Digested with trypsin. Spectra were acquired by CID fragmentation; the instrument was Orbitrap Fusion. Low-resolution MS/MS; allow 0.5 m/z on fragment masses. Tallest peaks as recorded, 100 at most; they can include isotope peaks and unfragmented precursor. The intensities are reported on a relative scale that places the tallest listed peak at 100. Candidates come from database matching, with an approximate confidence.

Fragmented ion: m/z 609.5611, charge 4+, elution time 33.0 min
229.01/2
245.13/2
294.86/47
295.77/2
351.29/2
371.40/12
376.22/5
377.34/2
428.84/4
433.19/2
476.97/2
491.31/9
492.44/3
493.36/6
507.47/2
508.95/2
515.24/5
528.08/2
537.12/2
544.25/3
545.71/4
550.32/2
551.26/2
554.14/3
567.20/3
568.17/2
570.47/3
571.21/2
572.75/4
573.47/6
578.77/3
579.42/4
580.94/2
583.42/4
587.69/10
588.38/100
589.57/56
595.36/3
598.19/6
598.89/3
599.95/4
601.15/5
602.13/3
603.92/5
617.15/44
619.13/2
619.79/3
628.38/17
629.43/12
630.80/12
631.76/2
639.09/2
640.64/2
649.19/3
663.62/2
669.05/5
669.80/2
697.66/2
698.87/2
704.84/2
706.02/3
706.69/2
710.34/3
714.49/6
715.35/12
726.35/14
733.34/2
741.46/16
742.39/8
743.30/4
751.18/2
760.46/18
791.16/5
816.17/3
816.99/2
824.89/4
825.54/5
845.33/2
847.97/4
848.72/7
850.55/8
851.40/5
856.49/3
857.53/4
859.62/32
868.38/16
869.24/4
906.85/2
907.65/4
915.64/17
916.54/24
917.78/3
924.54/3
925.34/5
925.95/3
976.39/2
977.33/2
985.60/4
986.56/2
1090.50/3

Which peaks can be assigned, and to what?
376.22 is y1 +K(tmt); 491.31 is y2 +D; 588.38 is y3 +P; 294.86 is y3^2; 515.24 is b3 +(tmt)-GDI; 628.38 is b4 +L; 741.46 is b5 +L; 371.40 is b5^2; 856.49 is b6 +D; 985.60 is b7 +E; 630.80 is b9^2 +NC(cam); 868.38 is b13^2; 915.64 is b14-H2O^2; 377.34 is y1 iso1; 492.44 is y2 iso1; 742.39 is b5 iso1; 986.56 is b7 iso1

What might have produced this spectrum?
(tmt)-GDILLDENC(cam)C(cam)VESLPDK(tmt) (99%)

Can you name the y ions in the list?
y1, y2 and y3.

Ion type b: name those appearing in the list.
b3, b4, b5, b6, b7, b9 and b13.